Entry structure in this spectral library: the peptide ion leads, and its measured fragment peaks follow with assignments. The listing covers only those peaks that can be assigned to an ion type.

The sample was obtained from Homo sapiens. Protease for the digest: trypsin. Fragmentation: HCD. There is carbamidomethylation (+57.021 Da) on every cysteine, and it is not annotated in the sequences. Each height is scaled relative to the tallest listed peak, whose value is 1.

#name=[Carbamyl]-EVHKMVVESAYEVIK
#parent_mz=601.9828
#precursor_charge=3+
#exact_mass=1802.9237
m/z|intensidade|atribuição
129.102|0.344|y1-H2O
130.087|0.145|y1-NH3
136.076|0.620|immonium Y
147.113|0.318|y1
201.123|0.343|internal VE-CO
229.118|0.323|internal VE
260.196|0.234|y2
293.113|0.302|internal YE
359.264|0.257|y3
392.180|0.206|internal YEV
451.180|0.295|internal ESAY
488.309|0.295|y4
519.266|0.159|b4-H2O
537.278|0.334|b4
650.309|0.266|b5-H2O
651.289|0.171|b5-NH3
668.317|0.613|b5
722.409|0.362|y6
749.370|0.231|b6-H2O
750.367|0.315|b6-NH3
767.385|0.883|b6
809.439|1.000|y7
920.467|0.284|y8-H2O
938.483|0.920|y8
1037.541|0.234|y9
//
Certainty: good, 95%
Other candidates: EVHK[Carbamyl]MVVESAYEVIK	speculative, 5%

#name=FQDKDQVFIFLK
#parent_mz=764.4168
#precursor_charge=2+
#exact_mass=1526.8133
m/z|intensidade|atribuição
120.081|1.000|immonium F
129.102|0.374|y1-H2O
130.086|0.212|y1-NH3
147.113|0.339|y1
228.135|0.053|internal QV
233.164|0.130|internal FI-CO
242.186|0.050|y2-H2O
244.093|0.126|internal QD
244.129|0.073|internal DK
259.108|0.104|b2-NH3
260.196|0.243|y2
261.160|0.105|internal FI
276.134|0.202|b2
343.161|0.057|internal DQV
391.160|0.070|b3
407.265|0.249|y3
504.741|0.079|b8++
520.349|0.076|y4
626.849|0.099|y10++
634.281|0.072|b5
667.421|0.071|y5
681.873|0.054|y11-H2O++
682.371|0.119|y11-NH3++
766.482|0.055|y6
861.413|0.089|b7
894.539|0.059|y7
1008.479|0.133|b8
1121.559|0.092|b9
1252.698|0.188|y10
//
Certainty: firm, 99%

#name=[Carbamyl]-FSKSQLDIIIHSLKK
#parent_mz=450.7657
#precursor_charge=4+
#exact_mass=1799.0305
m/z|intensidade|atribuição
129.102|0.720|y1-H2O
130.086|0.138|y1-NH3
147.113|0.291|y1
306.694|0.267|y5++
338.182|0.226|internal IHS
342.201|0.400|internal LDI
388.198|0.285|b3-H2O
419.779|0.736|y7++
475.325|0.433|y4
476.219|0.125|b4-NH3
476.321|0.267|y8++
493.240|0.140|b4
533.833|1.000|y9++
590.377|0.107|y10++
594.374|0.154|y5-H2O
604.276|0.110|b5-NH3
612.385|0.659|y5
621.296|0.147|b5
725.466|0.826|y6
838.555|0.435|y7
//
Certainty: firm, 99%